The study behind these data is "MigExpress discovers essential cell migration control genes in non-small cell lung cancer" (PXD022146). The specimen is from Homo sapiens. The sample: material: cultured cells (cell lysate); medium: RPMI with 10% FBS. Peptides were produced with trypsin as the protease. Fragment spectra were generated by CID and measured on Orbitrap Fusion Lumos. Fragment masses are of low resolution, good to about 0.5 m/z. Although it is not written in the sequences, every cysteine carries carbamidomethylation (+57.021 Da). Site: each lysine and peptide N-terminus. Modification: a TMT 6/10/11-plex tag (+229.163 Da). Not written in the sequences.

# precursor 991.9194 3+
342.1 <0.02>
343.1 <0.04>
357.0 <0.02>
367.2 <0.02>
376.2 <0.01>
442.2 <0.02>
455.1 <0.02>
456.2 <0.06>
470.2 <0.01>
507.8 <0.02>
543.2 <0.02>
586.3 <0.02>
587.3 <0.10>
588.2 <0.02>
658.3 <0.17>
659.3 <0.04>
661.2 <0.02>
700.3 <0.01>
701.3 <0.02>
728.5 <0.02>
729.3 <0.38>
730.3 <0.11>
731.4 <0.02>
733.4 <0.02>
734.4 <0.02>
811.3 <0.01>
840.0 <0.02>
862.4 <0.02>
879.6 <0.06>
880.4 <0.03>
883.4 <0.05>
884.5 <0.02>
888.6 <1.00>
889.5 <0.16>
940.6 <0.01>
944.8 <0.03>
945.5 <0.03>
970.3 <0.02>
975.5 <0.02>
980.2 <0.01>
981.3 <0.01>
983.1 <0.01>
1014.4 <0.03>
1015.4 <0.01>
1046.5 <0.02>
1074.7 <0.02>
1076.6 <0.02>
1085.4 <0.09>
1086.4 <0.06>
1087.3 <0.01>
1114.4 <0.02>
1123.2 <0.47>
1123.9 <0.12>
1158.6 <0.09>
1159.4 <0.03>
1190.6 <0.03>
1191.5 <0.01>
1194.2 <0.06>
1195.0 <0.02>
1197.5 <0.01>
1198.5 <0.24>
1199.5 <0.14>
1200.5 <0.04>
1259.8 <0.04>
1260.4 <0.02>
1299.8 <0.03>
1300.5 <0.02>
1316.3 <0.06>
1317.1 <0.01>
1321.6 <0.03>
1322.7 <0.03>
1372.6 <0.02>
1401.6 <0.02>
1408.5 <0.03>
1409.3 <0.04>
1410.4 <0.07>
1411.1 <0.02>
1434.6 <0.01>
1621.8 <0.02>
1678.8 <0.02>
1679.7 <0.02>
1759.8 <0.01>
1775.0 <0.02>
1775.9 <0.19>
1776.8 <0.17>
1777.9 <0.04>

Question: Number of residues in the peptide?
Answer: Number of residues: 21.

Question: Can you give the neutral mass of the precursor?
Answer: 2972.736 Da, the result of (m/z minus 1.00728) times 3.

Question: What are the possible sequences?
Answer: ILMAAPGMAIPPFIMNTLEKK
How sure: 99%
Alternatives: none close

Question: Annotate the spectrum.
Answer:
733.4  y2
1076.6  y5
1190.6  y6
1321.6  y7
1678.8  y10
1775.9  y11
888.6  y11++
944.8  y12++
1123.2  y16++
1158.6  y17++
1194.2  y18++
1259.8  y19++
1316.3  y20++
343.1  b1
456.2  b2
587.3  b3
658.3  b4
729.3  b5
883.4  b7
1014.4  b8
1085.4  b9
1198.5  b10
1299.8  b20++
588.2  b3 iso1
659.3  b4 iso1
730.3  b5 iso1
884.5  b7 iso1
1015.4  b8 iso1
1086.4  b9 iso1
1191.5  y6 iso1
1199.5  b10 iso1
1322.7  y7 iso1
1679.7  y10 iso1
1776.8  y11 iso1

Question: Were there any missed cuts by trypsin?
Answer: Cleavage was missed after K20, for a total of 1.